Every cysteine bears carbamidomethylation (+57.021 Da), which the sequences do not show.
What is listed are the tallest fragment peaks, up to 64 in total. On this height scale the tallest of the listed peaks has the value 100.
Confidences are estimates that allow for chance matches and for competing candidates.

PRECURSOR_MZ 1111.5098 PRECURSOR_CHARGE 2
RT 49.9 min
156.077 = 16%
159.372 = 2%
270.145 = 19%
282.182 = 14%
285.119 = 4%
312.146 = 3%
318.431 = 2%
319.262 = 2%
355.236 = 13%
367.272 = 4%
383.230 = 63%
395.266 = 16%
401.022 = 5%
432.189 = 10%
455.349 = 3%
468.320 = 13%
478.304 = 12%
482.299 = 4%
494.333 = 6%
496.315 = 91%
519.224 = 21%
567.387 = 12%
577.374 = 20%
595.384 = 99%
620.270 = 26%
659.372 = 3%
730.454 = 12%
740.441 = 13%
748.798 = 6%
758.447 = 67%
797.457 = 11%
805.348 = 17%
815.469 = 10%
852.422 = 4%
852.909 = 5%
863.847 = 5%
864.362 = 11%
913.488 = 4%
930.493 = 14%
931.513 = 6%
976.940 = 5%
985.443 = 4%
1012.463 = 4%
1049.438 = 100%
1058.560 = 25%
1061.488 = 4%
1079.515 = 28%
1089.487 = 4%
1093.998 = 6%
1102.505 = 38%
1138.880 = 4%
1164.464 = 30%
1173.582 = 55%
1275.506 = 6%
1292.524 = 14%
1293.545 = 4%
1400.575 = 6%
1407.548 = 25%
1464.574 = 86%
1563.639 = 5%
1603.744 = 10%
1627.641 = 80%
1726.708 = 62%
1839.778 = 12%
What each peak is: 156.077 (y1), 285.119 (y2), 432.189 (y3), 519.224 (y4), 620.270 (y5), 805.348 (y7), 1049.438 (y9), 1164.464 (y10), 1292.524 (y11), 1407.548 (y12), 1464.574 (y13), 1627.641 (y14), 1726.708 (y15), 1839.778 (y16), 976.940 (y17^2), 1012.463 (y18^2), 270.145 (b3), 383.230 (b4), 496.315 (b5), 595.384 (b6), 758.447 (b7), 815.469 (b8), 930.493 (b9), 1058.560 (b10), 1173.582 (b11), 985.443 (y9-64), 1275.506 (y11-17), 1400.575 (y13-64), 1563.639 (y14-64), 478.304 (b5-18), 577.374 (b6-18), 740.441 (b7-18), 797.457 (b8-18), 355.236 (a4), 468.320 (a5), 567.387 (a6), 730.454 (a7), 1079.515 (parent-64^2), 1102.505 (parent-18^2), 282.182 (PAL internal), 395.266 (PALI internal), 494.333 (PALIV internal)
Top candidate: TPALIVYGDQDPM(ox)GQTSFEH
Estimated confidence: 99%
Modifications: oxidation on M13
Matched intensity: 92%
Backbone bonds with an ion: 16 of 19
Source protein: Putative protein-lysine deacylase ABHD14B (ABHD14B, Q96IU4)
Neutral mass: 2221.005 Da
Residues the ladder does not order: T1-P2, P12-M13, G14-Q15

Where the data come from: Organism of origin: Homo sapiens. The fragments were produced by HCD.